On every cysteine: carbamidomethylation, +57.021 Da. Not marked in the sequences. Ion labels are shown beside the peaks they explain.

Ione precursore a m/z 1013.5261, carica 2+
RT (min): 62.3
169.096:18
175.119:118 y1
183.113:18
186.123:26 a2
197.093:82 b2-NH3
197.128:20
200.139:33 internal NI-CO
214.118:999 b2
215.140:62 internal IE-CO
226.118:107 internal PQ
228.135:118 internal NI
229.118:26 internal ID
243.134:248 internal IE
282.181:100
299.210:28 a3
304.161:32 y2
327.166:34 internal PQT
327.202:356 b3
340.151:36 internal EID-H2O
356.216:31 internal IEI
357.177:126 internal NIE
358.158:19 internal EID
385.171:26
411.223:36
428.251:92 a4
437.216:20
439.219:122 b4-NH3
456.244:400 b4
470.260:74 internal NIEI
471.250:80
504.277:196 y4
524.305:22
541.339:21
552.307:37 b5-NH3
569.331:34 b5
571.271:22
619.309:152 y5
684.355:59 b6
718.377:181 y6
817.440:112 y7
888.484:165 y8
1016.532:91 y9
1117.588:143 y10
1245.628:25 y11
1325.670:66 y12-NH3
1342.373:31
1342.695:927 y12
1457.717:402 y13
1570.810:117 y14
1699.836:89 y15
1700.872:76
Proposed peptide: VNIEIDPQTQAVVDTVER [high]
Formula: C86H144N24O32
Calculated mass: 2025.0378 Da
Precursor mass error: -0.1 ppm
Protein: Riboflavin synthase (ribC, P0AFU8)
Stretches of unproven order: V1-N2, T15-V16

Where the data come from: Derived from Escherichia coli. Sample conditions: run type: fraction series; material: cells; pool: peptides of all growth temperatures (37°C and 42°C); extract: high pH reversed-phase peptide fraction. Protease for the digest: trypsin. The mass spectrometer was Q Exactive.